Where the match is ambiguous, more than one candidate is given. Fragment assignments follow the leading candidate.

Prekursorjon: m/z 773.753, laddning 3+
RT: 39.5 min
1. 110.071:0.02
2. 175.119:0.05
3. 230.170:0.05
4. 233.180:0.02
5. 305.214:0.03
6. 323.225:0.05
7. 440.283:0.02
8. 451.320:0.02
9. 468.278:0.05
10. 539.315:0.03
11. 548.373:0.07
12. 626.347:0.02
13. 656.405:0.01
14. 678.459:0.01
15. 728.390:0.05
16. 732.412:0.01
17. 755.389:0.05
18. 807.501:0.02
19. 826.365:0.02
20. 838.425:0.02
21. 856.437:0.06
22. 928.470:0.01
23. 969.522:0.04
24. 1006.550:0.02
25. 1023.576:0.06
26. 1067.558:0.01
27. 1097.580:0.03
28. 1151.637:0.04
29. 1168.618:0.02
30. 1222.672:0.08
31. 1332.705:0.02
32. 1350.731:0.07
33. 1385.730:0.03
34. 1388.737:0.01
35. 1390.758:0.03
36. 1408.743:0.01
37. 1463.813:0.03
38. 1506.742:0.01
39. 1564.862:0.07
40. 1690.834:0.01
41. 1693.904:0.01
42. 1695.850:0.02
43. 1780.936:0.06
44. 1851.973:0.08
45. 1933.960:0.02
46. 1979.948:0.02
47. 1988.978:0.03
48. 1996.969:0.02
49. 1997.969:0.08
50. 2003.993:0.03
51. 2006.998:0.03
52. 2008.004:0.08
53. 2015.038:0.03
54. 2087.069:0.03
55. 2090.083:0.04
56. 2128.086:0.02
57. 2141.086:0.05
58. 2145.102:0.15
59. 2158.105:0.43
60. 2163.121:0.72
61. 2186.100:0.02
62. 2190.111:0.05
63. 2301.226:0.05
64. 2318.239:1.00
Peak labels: {"175.119": "y1 +R", "678.459": "y3 +AK(tmtpro)", "807.501": "y4 +E", "1023.576": "y6 +SE", "1151.637": "y7 +Q", "1222.672": "y8 +A", "1350.731": "y9 +Q", "1463.813": "y10 +L", "732.412": "y10^2", "1564.862": "y11 +T", "1693.904": "y12 +E", "1780.936": "y13 +S", "1851.973": "y14 +A", "468.278": "b1 +(tmtpro)-Y", "539.315": "b2 +A", "626.347": "b3 +S", "755.389": "b4 +E", "856.437": "b5 +T", "969.522": "b6 +L", "1097.580": "b7 +Q", "1168.618": "b8 +A", "1006.550": "y6-NH3", "838.425": "b5-H2O", "440.283": "a1", "305.214": "whole tag"}
Best match: (tmtpro)-YASETLQAQSEEAK(tmtpro)R, probability 0.99
Calculated mass: 2318.2363 Da; Explained intensity: 23%; Bond coverage: 12 of 14; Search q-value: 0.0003; Precursor neutral mass: 2318.237 Da; Order taken from the database: S10-E11, A13-K14

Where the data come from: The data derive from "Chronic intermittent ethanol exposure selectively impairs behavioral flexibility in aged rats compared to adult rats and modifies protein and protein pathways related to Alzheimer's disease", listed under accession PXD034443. Sample species: Rattus norvegicus. Sample conditions: material: hippocampus; time: young adult (8 weeks old at start); tmt mix: ethanol gavage and water gavage rats; fraction: 20. The digestion used trypsin. The mass spectrometer used for acquisition was Q Exactive HF.